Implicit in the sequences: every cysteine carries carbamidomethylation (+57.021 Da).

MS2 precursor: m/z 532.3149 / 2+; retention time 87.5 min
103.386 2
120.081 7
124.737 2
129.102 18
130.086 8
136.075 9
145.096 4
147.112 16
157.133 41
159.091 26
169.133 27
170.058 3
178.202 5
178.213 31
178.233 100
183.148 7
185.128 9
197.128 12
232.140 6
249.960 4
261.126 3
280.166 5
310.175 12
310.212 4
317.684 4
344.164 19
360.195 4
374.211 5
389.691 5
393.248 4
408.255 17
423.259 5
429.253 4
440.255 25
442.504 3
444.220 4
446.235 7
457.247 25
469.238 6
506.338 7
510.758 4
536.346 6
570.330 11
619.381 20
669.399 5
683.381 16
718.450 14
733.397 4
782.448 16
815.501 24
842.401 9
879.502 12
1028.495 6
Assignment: ALPVM[+15.9949]LLYK (confident, 99%)
PTMs: oxidation on M5; Chemical formula: C51H86N10O12S; Share of listed intensity explained: 52%; Bonds covered: 7 of 8; Neutral mass: 1062.615 Da; Order not fixed by the main ion series: A1-L2
Peak annotations: y1-H2O = 129.102; y1-NH3 = 130.086; imm Y = 136.075; y1 = 147.112; a2 = 157.133; b2 = 185.128; y2 = 310.175; internal-LPV = 310.212; internal-PVM[+15.9949] = 344.164; internal-VM[+15.9949]L = 360.195; internal-M[+15.9949]LL = 374.211; y7-CH4SO 2+ = 408.255; y3 = 423.259; y7 2+ = 440.255; internal-LPVM[+15.9949] = 457.247; y4 = 536.346; internal-PVM[+15.9949]LL = 570.330; y5-CH4SO = 619.381; y5 = 683.381; y6-CH4SO = 718.450; internal-PVM[+15.9949]LLY = 733.397; y6 = 782.448; y7-CH4SO = 815.501; y7 = 879.502

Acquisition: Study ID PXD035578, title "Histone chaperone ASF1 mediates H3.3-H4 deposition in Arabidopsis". The sample was prepared from Arabidopsis thaliana. Experimental condition: strain: Col-0; method: IP-MS, 140 min gradient, Orbitrap. Proteins were proteolysed with trypsin. The data were collected using HCD fragmentation.